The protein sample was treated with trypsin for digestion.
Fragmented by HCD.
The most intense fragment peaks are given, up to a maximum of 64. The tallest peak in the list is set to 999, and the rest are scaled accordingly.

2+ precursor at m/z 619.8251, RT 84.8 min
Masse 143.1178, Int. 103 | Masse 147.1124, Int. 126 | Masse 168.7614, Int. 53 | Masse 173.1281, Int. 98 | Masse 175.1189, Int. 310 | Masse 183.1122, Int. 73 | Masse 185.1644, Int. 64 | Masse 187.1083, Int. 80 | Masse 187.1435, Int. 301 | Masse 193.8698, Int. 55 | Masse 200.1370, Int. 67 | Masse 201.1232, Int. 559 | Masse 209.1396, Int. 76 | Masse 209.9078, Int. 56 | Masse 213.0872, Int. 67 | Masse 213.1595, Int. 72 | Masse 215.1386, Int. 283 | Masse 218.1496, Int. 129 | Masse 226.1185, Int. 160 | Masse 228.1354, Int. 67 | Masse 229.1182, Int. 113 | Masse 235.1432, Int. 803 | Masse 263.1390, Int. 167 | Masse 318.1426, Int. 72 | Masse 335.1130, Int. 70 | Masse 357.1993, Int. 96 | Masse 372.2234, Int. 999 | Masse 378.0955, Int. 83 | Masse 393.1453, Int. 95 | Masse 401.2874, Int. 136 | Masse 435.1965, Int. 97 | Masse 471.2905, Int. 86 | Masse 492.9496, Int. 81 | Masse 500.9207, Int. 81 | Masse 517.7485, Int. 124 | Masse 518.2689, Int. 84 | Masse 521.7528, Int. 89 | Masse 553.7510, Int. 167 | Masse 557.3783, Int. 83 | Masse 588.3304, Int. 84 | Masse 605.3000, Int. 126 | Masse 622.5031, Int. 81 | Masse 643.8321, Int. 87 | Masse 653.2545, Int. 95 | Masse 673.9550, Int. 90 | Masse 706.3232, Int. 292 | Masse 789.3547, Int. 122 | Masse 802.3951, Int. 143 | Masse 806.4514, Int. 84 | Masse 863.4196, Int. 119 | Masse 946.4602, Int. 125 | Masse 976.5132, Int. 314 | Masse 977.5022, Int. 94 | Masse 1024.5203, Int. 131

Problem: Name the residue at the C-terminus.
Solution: The residue is lysine (K).

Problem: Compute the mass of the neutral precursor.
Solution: It comes to 1237.636 Da, via (m/z − 1.00728) × 2.

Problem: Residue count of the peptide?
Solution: 10 residues in total.

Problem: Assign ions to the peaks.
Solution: 147.1124 (y(1) +K); 372.2234 (y(3) +PQ); 471.2905 (y(4) +V); 863.4196 (y(7) +NYD); 976.5132 (y(8) +L); 263.1390 (b(2) +YV); 946.4602 (b(8)-H2O); 235.1432 (a(2))

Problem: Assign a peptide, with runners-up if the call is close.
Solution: YVLNYDVPQK (confidence 98%)

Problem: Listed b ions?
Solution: b2.